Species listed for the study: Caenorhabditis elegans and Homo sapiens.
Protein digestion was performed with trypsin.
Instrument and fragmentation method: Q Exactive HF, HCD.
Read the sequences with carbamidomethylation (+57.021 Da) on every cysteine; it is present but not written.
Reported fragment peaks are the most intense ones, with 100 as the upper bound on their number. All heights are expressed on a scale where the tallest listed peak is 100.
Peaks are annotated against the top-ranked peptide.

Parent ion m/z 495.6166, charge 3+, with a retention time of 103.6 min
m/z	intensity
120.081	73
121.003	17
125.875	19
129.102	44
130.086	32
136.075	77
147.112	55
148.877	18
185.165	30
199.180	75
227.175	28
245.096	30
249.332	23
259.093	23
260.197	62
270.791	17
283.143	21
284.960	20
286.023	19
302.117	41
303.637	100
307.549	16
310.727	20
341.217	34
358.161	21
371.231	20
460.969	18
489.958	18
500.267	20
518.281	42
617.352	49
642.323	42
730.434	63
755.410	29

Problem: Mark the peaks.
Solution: {"199.180": "a2", "730.434": "y6", "260.197": "y2", "147.112": "y1", "617.352": "y5", "129.102": "y1-H2O", "642.323": "b6", "518.281": "y4", "302.117": "int. PM(ox)G", "341.217": "b3", "130.086": "y1-NH3", "245.096": "int. PM(ox)", "755.410": "b7", "227.175": "b2", "259.093": "int. EE", "358.161": "int. VEE", "371.231": "y3-H2O", "500.267": "y4-H2O"}

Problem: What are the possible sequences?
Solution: IINPM(ox)GLLVEELK
Conf.: very strong